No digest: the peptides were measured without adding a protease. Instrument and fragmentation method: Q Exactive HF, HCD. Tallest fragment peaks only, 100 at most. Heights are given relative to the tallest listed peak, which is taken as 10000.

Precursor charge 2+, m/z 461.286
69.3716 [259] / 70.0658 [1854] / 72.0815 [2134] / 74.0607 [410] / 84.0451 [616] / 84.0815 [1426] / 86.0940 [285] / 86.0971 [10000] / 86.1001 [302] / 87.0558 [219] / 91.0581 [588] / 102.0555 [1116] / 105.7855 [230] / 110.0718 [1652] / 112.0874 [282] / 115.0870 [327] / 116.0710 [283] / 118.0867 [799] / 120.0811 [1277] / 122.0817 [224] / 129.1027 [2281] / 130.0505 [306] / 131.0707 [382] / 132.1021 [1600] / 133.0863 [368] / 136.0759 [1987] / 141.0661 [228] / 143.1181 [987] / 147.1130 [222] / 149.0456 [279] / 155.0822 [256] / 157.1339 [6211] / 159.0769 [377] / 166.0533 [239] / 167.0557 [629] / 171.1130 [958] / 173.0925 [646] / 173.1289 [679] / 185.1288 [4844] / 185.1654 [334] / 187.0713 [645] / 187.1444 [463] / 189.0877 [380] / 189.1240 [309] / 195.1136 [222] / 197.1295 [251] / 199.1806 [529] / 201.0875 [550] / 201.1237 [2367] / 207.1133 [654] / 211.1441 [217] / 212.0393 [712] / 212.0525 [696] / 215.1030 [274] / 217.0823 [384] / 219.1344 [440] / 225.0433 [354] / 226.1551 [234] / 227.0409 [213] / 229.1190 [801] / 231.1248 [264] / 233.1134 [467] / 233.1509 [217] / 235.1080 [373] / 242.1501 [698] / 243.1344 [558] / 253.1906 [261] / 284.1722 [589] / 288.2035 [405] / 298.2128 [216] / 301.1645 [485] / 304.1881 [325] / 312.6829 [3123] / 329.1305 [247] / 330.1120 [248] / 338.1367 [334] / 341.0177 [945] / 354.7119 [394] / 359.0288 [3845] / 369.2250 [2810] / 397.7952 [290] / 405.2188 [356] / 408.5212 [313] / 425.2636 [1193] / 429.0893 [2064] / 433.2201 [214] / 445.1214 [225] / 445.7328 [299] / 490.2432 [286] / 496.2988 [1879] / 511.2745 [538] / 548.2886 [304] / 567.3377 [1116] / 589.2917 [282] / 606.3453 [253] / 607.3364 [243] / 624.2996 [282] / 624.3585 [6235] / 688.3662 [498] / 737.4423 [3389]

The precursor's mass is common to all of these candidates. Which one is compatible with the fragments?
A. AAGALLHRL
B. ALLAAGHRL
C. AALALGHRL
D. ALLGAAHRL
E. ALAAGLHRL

D - ALLGAAHRL. For the b and y ions, the match counts are 3 for A, 9 for B, 3 for C, 12 for D and 6 for E.

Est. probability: 0.99
Fragment annotation:
132.1021: y1
288.2035: y2
425.2636: y3
496.2988: y4
567.3377: y5
284.1722: y5(2+)
624.3585: y6
312.6829: y6(2+)
737.4423: y7
369.2250: y7(2+)
185.1288: b2
298.2128: b3
607.3364: y6-NH3
157.1339: a2
143.1181: int(LG-CO)
171.1130: int(LG)
242.1501: int(LGA)
86.0971: Imm-L/I
110.0718: Imm-H
112.0874: Imm-R-NH3